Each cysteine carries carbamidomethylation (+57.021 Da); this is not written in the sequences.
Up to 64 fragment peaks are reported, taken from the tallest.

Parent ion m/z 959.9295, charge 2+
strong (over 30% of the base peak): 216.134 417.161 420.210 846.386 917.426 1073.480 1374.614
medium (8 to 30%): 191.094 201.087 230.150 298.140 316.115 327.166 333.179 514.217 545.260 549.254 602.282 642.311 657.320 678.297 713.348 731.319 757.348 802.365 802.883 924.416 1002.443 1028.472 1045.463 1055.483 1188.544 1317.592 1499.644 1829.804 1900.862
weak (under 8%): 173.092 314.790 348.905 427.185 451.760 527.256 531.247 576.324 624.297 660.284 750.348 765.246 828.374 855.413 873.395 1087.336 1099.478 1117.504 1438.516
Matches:
  AEDTKGEAAEAPAEESKDA: firm
Monoisotopic mass: 1917.8440 Da
Precursor error: +0.3 ppm
Explained intensity: 81%
Bonds covered: 16 of 18
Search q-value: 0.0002
Species: Streptomyces rimosus
Observed mass: 1917.844 Da
Peak labels: 173.092 [a2] | 201.087 [b2] | 216.134 [internal SK] | 230.150 [internal TK] | 298.140 [internal EAP] | 316.115 [b3] | 333.179 [y3] | 417.161 [b4] | 420.210 [y4] | 427.185 [internal PAEE] | 514.217 [internal PAEES] | 527.256 [b5-H2O] | 531.247 [y5-H2O] | 545.260 [b5] | 549.254 [y5] | 602.282 [b6] | 642.311 [internal PAEESK] | 660.284 [y6-H2O] | 678.297 [y6] | 731.319 [b7] | 802.365 [b8] | 828.374 [y8-H2O] | 846.386 [y8] | 873.395 [b9] | 917.426 [y9] | 924.416 [y18++] | 1002.443 [b10] | 1028.472 [y10-H2O] | 1055.483 [b11-H2O] | 1073.480 [b11] | 1099.478 [y11-H2O] | 1117.504 [y11] | 1188.544 [y12] | 1317.592 [y13] | 1374.614 [y14] | 1499.644 [b15] | 1829.804 [b18]

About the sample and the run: Sampled organism(s): Streptomyces rimosus subsp. rimosus. Recorded for this sample: material: cells. The digest was prepared with trypsin. The spectra were recorded on Q Exactive HF. These are deconvoluted peaks, so an ion of higher charge, the precursor included, can appear at its 1+ m/z.